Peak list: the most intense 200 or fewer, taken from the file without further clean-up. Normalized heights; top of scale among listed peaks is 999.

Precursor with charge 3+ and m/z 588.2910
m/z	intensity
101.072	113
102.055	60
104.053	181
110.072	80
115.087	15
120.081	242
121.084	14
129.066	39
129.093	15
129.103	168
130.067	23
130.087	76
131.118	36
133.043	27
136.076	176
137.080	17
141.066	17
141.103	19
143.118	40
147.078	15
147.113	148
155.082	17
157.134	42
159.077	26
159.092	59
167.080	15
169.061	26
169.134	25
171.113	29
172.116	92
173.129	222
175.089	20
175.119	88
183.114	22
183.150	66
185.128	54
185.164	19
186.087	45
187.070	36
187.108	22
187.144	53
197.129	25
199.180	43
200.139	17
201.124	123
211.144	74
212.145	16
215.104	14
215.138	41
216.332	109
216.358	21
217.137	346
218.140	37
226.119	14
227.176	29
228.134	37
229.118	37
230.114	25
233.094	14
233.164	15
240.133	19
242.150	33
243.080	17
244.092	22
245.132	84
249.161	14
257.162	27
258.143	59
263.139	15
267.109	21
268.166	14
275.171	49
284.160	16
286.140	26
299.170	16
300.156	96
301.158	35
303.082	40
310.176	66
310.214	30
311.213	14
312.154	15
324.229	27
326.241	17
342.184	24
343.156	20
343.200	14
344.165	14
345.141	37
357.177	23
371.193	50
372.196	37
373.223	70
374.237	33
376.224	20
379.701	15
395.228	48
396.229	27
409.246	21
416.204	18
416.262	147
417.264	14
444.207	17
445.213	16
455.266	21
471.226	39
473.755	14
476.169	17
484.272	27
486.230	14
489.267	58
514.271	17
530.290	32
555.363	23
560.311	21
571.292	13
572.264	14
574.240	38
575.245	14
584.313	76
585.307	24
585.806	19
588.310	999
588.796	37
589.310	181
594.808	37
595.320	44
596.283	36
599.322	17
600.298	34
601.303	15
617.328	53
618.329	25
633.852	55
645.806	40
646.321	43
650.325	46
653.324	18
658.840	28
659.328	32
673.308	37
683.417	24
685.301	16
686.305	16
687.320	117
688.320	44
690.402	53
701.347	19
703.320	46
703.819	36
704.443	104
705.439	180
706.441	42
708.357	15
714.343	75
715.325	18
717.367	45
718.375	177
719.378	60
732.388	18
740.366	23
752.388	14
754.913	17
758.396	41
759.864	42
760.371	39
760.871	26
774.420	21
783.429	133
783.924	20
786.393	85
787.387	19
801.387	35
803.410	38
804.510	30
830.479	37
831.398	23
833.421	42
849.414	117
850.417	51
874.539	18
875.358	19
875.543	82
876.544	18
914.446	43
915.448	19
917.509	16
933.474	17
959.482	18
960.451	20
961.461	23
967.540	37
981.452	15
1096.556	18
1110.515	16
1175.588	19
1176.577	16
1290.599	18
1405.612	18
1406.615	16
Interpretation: LPLMECVQMTQDVQK
Reliability: 0.99
Elemental formula: C74H127N19O24S3
Error: +2.7 ppm
Cleavages seen: 13 of 14
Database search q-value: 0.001
From protein: ATP-dependent 6-phosphofructokinase, platelet type (PFKP, Q01813)
Measured neutral mass: 1761.851 Da
Residues whose order the peaks leave open: L1-P2
Peak annotations: imm(Q) 101.072; imm(E) 102.055; imm(M) 104.053; y1-H2O 129.103; y1-NH3 130.087; y1 147.113; a2 183.150; b2 211.144; b2 isotope 212.145; y4²⁺ 245.132; y2-H2O 257.162; y2-NH3 258.143; y2 275.171; y5-H2O²⁺ 300.156; b3 324.229; int. PLM 342.184; int. TQD 345.141; y3 374.237; y7-H2O²⁺ 416.204; int. TQDV 444.207; b4 455.266; int. PLME 471.226; y4 489.267; int. PLMEC 574.240; int. PLMEC isotope 575.245; b5 584.313; y5-H2O 599.322; y5-NH3 600.298; y5-NH3 isotope 601.303; y5 617.328; y5 isotope 618.329; y11-H2O²⁺ 645.806; a6 659.328; int. PLMECV 673.308; b6 687.320; b6 isotope 688.320; y6-NH3 701.347; y6 718.375; y6 isotope 719.378; a7 758.396; b7 786.393; y7-H2O 831.398; y7 849.414; y7 isotope 850.417; b8 914.446; b8 isotope 915.448; y8-NH3 960.451; y8-NH3 isotope 961.461; y11-H2O 1290.599

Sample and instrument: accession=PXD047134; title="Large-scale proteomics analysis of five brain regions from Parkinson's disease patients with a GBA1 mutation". Organism of origin: Homo sapiens. Experimental condition: material: brain tissue; clinical group: idiopathic Parkinson's disease. The peptides result from digestion with trypsin. MS instrument: Q Exactive HF | fragmentation: HCD.